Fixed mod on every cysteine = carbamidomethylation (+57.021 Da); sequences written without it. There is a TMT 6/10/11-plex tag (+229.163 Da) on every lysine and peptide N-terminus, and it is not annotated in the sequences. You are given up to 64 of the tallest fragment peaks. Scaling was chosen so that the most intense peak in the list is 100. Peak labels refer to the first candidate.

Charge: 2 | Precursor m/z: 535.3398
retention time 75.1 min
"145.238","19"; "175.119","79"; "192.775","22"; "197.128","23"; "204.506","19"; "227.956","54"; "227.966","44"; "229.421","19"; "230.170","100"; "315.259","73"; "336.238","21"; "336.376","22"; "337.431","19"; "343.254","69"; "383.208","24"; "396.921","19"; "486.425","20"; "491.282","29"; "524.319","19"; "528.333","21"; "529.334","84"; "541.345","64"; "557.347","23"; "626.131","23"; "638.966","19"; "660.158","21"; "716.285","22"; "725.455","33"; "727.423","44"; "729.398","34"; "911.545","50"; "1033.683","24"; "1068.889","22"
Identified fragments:
mz,ion
175.12,y1 +R
541.35,y5
727.42,y6 +W
343.25,b1 +L
529.33,b2 +W
725.46,b4 +PV
524.32,y5-NH3
315.26,a1
383.21,WPV internal
230.17,cleaved tag
Match: LWPVIGR
Assignment confidence: probable, 90%
Chemical formula: C49[13C]4H85N12[15N]O10; Calculated monoisotopic mass: 1068.6647 Da; Error: +0.3 ppm; Intensity explained: 50%; Bond coverage: 4 of 6; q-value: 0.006; Neutral mass: 1068.665 Da; Stretches of unproven order: P3-V4, I5-G6

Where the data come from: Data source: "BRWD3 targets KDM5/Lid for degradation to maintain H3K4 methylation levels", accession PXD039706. Species: Drosophila melanogaster. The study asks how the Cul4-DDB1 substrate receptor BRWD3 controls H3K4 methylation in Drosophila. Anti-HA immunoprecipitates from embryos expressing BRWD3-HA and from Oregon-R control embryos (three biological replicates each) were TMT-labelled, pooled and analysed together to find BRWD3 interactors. Sample details: material: embryos; time: 18-24 h after egg laying; extract: anti-HA immunoprecipitation; mixed conditions: BRWD3-HA IP and Oregon-R control IP, 3 replicates each. The digesting enzyme was trypsin. Instrument used: Orbitrap Fusion. Fragmentation used: HCD.